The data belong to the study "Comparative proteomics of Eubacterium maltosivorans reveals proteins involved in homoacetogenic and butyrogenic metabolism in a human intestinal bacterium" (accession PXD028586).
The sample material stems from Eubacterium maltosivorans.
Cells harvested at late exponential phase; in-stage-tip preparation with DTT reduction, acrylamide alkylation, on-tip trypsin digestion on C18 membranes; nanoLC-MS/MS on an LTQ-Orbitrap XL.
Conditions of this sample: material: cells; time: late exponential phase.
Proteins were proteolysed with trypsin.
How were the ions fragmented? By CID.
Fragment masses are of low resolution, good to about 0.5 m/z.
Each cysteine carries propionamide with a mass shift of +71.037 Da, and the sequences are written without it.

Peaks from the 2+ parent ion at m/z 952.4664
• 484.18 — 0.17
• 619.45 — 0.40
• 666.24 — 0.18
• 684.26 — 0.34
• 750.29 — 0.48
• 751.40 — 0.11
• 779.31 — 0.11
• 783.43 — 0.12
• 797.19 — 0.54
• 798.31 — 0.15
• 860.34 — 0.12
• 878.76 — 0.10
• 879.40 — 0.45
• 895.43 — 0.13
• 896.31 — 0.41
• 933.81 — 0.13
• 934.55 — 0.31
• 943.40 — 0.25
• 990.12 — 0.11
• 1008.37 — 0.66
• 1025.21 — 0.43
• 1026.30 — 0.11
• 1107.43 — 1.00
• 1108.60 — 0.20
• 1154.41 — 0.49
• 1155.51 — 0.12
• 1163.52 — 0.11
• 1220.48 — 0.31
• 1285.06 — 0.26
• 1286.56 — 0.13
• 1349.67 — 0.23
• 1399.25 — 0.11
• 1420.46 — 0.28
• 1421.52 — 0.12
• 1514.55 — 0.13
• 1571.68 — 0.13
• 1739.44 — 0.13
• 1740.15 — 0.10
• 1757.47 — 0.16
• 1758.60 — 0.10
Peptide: LAEGLAEIVEEMNDGSVK [firm, 99%]
Elemental formula: C80H134N20O31S
Error: -3.3 ppm
Cleavages seen: 11 of 17
From protein: phosphoenolpyruvate--glycerone phosphotransferase (CPZ25_014545, A0A4P9CCB3)
Species: Eubacterium maltosivorans
Neutral mass: 1902.918 Da
Identified fragments:
mz,ion
484.18,b5
619.45,y6
666.24,b7-H2O
684.26,b7
750.29,y7
751.40,y7 isotope
779.31,b8-H2O
797.19,b8
798.31,b8 isotope
860.34,y16++
879.40,y8
896.31,b9 or y17++
943.40,precursor-H2O++
1008.37,y9
1025.21,b10
1026.30,b10 isotope
1107.43,y10
1108.60,y10 isotope
1154.41,b11
1155.51,b11 isotope
1220.48,y11
1349.67,y12
1420.46,y13
1421.52,y13 isotope
1514.55,b14
1571.68,b15